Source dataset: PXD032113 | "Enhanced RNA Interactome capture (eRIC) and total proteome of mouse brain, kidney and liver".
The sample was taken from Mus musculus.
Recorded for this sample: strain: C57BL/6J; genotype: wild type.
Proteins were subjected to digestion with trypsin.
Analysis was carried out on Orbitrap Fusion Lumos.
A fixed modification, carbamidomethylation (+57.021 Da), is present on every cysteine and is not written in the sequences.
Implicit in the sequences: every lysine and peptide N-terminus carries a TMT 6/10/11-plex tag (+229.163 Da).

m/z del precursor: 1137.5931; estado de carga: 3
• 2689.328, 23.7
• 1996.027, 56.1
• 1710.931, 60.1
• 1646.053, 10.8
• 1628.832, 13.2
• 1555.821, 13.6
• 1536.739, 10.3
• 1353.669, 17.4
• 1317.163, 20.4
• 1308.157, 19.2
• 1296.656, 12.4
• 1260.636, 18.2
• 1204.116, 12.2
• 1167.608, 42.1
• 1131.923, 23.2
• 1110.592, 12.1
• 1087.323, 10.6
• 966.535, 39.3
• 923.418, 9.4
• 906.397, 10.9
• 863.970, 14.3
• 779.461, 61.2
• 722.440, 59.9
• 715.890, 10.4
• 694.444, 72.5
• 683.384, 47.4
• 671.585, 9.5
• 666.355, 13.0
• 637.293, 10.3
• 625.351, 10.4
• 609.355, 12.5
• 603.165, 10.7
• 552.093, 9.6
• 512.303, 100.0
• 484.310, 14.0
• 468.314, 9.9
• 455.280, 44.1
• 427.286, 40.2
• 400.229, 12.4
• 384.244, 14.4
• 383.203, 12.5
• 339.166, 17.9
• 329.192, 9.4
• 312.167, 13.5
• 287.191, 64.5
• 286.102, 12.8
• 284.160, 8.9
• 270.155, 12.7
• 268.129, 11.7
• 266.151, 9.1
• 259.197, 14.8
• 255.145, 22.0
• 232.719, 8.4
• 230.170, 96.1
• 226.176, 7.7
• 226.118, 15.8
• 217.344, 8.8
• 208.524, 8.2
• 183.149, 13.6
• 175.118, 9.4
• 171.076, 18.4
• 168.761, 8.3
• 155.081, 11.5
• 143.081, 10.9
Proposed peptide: GPAGPIGP[+15.9949]P[+15.9949]GPAGQP[+15.9949]GDKGEGGSP[+15.9949]GLP[+15.9949]GIAGPR
Probability: 40%
Could also be: GPAGPIGPP[+15.9949]GP[+15.9949]AGQP[+15.9949]GDKGEGGSP[+15.9949]GLP[+15.9949]GIAGPR, probability 30%; another sequence or form, probability 30%
Same sequence; the site is what is uncertain.
Observed mass: 3409.757 Da
Fragment matches, taking the likeliest candidate: {"y1 +R": 175.118, "y3 +GP": 329.192, "y4 +A": 400.229, "y7 +P[+15.9949]GI": 683.384, "y10 +P[+15.9949]GL": 966.535, "y12 +GS": 1110.592, "y13 +G": 1167.608, "y14 +E": 1296.656, "y15 +G": 1353.669, "y16 +K": 1710.931, "y19 +P[+15.9949]GD": 1996.027, "y27": 2689.328, "b1 +G": 287.191, "b2 +P": 384.244, "b3 +A": 455.280, "b4 +G": 512.303, "b5 +P": 609.355, "b6 +I": 722.440, "b7 +G": 779.461, "b25^2+": 1308.157, "y2-17": 255.145, "y3-17": 312.167, "y4-17": 383.203, "y7-17": 666.355, "a1": 259.197, "a3": 427.286, "a4": 484.310, "a6": 694.444, "precursor-17^3+": 1131.923, "internal-GP[+15.9949]-28": 143.081, "internal-GP": 155.081, "internal-GP[+15.9949]": 171.076, "internal-PAG": 226.118, "internal-P[+15.9949]GP": 268.129, "internal-IGP[+15.9949]": 284.160, "internal-P[+15.9949]GD": 286.102, "internal-P[+15.9949]GPA": 339.166, "cleaved tag": 230.170}